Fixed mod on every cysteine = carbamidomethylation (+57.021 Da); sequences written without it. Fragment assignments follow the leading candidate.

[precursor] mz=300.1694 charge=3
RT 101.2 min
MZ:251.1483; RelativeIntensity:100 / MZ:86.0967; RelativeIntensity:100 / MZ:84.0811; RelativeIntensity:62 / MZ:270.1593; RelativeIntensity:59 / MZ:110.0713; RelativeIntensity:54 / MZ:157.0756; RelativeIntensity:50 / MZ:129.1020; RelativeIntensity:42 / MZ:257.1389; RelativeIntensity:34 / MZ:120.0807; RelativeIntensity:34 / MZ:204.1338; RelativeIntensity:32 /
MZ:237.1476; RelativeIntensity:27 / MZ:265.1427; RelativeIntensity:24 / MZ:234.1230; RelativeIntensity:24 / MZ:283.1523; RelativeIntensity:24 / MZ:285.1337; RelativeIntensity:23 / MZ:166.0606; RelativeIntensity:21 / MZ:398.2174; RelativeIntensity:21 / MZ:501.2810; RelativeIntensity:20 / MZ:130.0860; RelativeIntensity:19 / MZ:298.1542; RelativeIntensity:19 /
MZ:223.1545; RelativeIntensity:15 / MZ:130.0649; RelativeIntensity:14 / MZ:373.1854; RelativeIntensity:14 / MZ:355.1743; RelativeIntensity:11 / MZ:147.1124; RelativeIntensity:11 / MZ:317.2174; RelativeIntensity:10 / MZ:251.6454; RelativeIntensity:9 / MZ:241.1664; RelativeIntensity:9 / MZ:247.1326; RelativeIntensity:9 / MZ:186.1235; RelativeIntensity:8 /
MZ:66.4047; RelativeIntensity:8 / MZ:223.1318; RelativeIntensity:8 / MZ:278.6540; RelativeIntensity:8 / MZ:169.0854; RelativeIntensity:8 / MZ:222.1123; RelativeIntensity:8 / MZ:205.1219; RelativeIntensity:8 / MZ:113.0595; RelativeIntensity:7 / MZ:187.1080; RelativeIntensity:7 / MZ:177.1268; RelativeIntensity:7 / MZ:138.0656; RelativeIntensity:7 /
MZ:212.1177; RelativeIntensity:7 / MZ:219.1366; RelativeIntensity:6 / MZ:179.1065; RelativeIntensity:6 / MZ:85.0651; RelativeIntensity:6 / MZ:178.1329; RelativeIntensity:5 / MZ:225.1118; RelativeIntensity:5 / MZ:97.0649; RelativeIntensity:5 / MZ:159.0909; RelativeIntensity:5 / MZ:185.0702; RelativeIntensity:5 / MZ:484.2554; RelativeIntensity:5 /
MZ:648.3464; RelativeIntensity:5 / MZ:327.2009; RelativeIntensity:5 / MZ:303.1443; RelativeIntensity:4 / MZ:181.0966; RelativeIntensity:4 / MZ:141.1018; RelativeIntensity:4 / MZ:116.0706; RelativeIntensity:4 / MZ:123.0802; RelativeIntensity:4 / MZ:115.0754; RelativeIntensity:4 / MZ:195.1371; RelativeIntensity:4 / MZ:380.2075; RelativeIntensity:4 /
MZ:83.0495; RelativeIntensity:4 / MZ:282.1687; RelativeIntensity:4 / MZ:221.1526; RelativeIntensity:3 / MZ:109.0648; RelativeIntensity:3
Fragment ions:
* 84.0811 = K-NH3 immonium
* 86.0967 = L/I immonium
* 110.0713 = H immonium
* 129.1020 = y1-H2O+
* 130.0860 = y1-NH3+
* 147.1124 = y1+
* 223.1545 = a2+
* 247.1326 = b4++
* 251.1483 = b2+
* 648.3464 = y5+
Leading candidate: HLNQMKK (0.75)

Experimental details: Sampled organism(s): Mus musculus. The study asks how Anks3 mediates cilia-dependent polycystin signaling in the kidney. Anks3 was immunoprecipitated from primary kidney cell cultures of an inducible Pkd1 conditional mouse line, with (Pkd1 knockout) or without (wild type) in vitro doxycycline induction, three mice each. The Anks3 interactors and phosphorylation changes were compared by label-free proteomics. Experimental condition: strain: Pkd1 flox/flox; Pax8rtTA; TetOCre; material: primary kidney cell culture; extract: anti-Anks3 immunoprecipitate, 75 kDa gel band. Peptides were generated by digestion with trypsin. Acquisition instrument: Q Exactive Plus.